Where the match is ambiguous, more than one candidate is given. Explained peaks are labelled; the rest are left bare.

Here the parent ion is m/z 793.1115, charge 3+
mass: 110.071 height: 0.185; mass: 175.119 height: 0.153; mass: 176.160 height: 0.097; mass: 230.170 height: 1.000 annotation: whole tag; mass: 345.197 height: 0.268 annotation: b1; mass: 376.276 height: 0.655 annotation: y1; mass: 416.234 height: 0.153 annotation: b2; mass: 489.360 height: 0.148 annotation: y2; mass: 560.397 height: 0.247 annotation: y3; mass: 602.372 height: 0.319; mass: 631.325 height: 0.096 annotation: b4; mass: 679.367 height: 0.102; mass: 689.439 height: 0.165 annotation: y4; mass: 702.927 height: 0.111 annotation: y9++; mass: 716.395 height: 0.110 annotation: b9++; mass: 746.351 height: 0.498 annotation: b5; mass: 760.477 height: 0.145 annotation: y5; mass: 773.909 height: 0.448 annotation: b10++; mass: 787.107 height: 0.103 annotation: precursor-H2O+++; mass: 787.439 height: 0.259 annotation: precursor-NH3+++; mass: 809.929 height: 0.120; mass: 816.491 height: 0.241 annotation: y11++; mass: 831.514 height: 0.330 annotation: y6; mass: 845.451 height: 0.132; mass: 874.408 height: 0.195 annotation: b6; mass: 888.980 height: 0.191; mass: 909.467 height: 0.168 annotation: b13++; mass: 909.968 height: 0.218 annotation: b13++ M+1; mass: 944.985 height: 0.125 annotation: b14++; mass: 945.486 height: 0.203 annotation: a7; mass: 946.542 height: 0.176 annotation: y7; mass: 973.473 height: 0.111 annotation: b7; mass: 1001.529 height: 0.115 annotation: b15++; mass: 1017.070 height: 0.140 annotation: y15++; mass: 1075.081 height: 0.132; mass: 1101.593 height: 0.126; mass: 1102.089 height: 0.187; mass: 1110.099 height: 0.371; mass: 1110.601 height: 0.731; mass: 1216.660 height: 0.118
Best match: [TMT6plex]-DATNDQVTK[TMT6plex]DAAEAIK[TMT6plex] (confident, 99%)
PTMs: a TMT 6/10/11-plex tag on the N-terminus, a TMT 6/10/11-plex tag on K9 and a TMT 6/10/11-plex tag on K16
Cleavages seen: 13 of 15
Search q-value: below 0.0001
Taxon: Mus musculus
Neutral mass: 2376.313 Da
Order not fixed by the main ion series: T3-N4, T8-K9

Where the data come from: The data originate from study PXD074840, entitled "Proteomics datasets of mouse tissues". Source organism: Mus musculus. The sample: strain: C57BL/6N; sex: male and female mixed in TMT set. The proteins had been digested by trypsin. For these measurements the instrument was Orbitrap Exploris 240 and fragmentation was done by HCD.